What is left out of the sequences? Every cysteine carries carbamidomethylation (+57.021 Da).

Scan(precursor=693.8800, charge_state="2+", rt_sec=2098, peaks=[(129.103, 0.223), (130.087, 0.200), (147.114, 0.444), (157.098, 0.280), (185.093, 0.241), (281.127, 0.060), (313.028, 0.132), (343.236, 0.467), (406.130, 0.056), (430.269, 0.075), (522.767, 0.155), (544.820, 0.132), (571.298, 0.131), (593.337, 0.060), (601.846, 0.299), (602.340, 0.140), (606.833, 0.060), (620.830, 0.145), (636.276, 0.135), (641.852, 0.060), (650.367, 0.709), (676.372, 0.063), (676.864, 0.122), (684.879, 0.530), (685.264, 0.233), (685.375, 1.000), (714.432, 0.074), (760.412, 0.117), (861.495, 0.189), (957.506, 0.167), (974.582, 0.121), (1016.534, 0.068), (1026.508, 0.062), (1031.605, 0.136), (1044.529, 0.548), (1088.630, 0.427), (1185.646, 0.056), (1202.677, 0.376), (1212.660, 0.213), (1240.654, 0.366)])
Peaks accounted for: y_1 +K = 147.114, y_3 +PV = 343.236, y_4 +S = 430.269, y_6 +RQ = 714.432, y_7 +F = 861.495, y_8 +L = 974.582, y_9 +G = 1031.605, y_10 +G = 1088.630, y_10²⁺ = 544.820, y_11 +N = 1202.677, y_11²⁺ = 601.846, y_12²⁺ +P = 650.367, b_2 +SP = 185.093, b_9 = 957.506, b_10 +S = 1044.529, b_10²⁺ = 522.767, b_11²⁺ +P = 571.298, b_12 +V = 1240.654, b_12²⁺ = 620.830, y_1-H2O = 129.103, y_1-NH3 = 130.087, y_11-NH3 = 1185.646, y_11-NH3²⁺ = 593.337, y_12-NH3²⁺ = 641.852, b_3-H2O = 281.127, b_10-H2O = 1026.508, a_2 = 157.098, a_10 = 1016.534, a_12 = 1212.660, prec-H2O²⁺ = 684.879, prec-NH3²⁺ = 685.375
Peptide call: SPNGGLFRQSPVK
Confidence in the match: 0.90
Modifications: none | Mass error: +2.8 ppm | Matched intensity: 88% | Species: Homo sapiens | Observed mass: 1385.745 Da | Order not shown by the fragments: R8-Q9

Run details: The biological material was derived from Homo sapiens. Digestion of the proteins employed trypsin. Fragmentation method: HCD.